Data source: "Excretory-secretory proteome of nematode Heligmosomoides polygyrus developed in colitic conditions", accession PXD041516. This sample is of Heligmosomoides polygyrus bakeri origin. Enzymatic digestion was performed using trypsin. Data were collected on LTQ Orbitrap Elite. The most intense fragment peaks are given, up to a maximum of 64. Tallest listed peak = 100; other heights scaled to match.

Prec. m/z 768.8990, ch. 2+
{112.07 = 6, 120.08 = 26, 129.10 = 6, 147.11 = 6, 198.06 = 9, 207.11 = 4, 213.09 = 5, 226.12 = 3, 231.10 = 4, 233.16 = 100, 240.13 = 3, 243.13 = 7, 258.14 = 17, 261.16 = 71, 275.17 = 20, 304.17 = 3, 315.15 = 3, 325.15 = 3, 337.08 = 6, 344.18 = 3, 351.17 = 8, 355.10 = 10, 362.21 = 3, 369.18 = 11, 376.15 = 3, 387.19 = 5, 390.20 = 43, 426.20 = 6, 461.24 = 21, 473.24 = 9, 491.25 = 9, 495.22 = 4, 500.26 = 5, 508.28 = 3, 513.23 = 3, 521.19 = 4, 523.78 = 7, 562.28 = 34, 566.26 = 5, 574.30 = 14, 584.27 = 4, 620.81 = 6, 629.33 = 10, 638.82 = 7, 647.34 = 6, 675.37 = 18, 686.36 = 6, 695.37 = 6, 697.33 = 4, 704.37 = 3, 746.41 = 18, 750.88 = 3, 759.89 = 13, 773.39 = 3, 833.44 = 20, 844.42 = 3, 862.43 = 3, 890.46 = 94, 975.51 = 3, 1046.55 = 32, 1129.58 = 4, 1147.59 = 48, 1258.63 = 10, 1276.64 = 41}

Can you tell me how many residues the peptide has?
A total of 14 residues.

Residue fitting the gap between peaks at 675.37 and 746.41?
The interval measures 71.04 and matches alanine (A), residue mass 71.04.

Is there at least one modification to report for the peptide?
Yep: formylation on K5.

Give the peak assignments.
120.08 = imm. F, 129.10 = y1-H2O, 147.11 = y1, 231.10 = int. ET, 233.16 = a2, 243.13 = int. LE, 258.14 = y2-NH3, 261.16 = b2, 275.17 = y2, 344.18 = int. LET, 362.21 = a3, 369.18 = int. ETK(fo)-H2O, 387.19 = int. ETK(fo), 390.20 = b3, 461.24 = y4, 473.24 = b4-H2O, 491.25 = b4, 523.78 = y10++, 562.28 = y5, 574.30 = b11++, 629.33 = b5-H2O, 638.82 = y12++, 647.34 = b5, 675.37 = y6, 695.37 = y13++, 704.37 = b6, 746.41 = y7, 759.89 = parent-H2O++, 773.39 = b7-H2O, 833.44 = y8, 844.42 = b8-H2O, 862.43 = b8, 890.46 = y9, 975.51 = b9, 1046.55 = y10, 1129.58 = b11-H2O, 1147.59 = b11, 1258.63 = y12-H2O, 1276.64 = y12

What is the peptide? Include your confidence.
  FLETK(fo)GSALTADQK	90%

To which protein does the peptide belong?
GLOBIN domain-containing protein (HPBE_LOCUS14590, A0A183G0G6), residues 137 to 150 (not unique: other genes encoding it, 2).

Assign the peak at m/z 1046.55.
The identity of the m/z 1046.55 peak is y10: the last 10 residues (KGSALTADQK), charge 1+.

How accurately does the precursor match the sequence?
The calculated m/z comes out at 768.8988, for an error of +0.2 ppm.

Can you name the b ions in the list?
b2, b3, b4, b5, b6, b8, b9 and b11.